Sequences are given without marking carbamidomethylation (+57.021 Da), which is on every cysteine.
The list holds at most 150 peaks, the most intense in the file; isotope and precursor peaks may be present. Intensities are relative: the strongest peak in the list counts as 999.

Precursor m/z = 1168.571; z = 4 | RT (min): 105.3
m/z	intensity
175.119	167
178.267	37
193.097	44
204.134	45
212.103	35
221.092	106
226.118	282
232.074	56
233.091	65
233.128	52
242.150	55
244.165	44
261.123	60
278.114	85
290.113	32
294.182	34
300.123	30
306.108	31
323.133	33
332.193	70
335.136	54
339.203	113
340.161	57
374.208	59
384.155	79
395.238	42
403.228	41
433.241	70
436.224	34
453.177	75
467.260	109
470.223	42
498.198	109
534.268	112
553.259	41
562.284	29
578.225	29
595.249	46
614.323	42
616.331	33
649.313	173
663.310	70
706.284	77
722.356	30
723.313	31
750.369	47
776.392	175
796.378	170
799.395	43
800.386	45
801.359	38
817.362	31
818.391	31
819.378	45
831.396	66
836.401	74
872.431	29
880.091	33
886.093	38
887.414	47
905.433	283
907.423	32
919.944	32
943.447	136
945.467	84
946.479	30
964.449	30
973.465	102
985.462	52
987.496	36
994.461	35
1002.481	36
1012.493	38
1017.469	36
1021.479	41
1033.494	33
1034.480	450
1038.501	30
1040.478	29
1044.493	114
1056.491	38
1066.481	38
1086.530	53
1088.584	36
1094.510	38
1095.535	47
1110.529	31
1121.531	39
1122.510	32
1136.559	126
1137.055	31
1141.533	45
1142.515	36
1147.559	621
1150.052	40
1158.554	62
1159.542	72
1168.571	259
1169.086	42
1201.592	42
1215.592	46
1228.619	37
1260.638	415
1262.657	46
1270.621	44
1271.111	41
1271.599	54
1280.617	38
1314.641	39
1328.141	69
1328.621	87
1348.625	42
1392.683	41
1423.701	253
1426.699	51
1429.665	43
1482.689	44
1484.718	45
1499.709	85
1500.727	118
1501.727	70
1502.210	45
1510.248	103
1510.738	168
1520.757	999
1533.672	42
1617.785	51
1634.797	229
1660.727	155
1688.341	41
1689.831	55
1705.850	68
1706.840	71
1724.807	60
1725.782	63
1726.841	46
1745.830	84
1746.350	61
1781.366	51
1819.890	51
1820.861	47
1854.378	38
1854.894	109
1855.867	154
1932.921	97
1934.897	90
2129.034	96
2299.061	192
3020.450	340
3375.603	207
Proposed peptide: YGYNPQLQFANGEAVPARPHNYHINNANPYLLEELEMLDR
Estimated confidence: high, 99%
Molecular formula: C209H308N58O63S
Protein match: Hemocyanin/hexamerin middle domain-containing protein (g.21749, A0A1B6FNL6)
Protein positions: 312-351
Neutral mass: 4670.255 Da
Annotation:
  175.119 y1
  193.097 a2
  212.103 internal NP
  221.092 b2
  226.118 internal PQ
  233.128 internal PY-CO
  242.150 internal QL
  261.123 internal PY
  278.114 internal YN
  335.136 internal GYN
  339.203 internal PQL
  340.161 internal NPQ
  374.208 internal PYL
  384.155 b3
  403.228 y3
  467.260 internal PQLQ
  498.198 b4
  534.268 y4
  578.225 b5-NH3
  595.249 b5
  616.331 internal PYLLE
  663.310 y5
  706.284 b6-NH3
  723.313 b6
  776.392 y6
  818.391 b7-H2O
  819.378 b7-NH3
  836.401 b7
  887.414 y7-H2O
  905.433 y7
  964.449 b8
  1017.469 y8-NH3
  1034.480 y8
  1094.510 b9-NH3
  1147.559 y9
  1168.571 p⁴⁺
  1260.638 y10
  1423.701 y11
  1426.699 b25²⁺
  1482.689 b13
  1499.709 b39³⁺
  1510.248 y25²⁺
  1510.738 y25²⁺ isotope
  1520.757 y12
  1617.785 y13-NH3
  1634.797 y13
  1688.341 y29²⁺
  1705.850 y14
  1706.840 y14 isotope
  1819.890 y15
  1820.861 b17
  1854.378 y32²⁺
  1854.894 y32²⁺ isotope
  3020.450 b27-NH3
  3375.603 y29

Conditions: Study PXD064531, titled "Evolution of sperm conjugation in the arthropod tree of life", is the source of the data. The sample: organism: Cuerna striata; material: spermatostyles (pooled from several males); extract: SDS-PAGE gel slice, in-gel tryptic digest; fraction: gel slice 3. Digestion of the proteins employed trypsin. Instrument of acquisition: Orbitrap Fusion Lumos.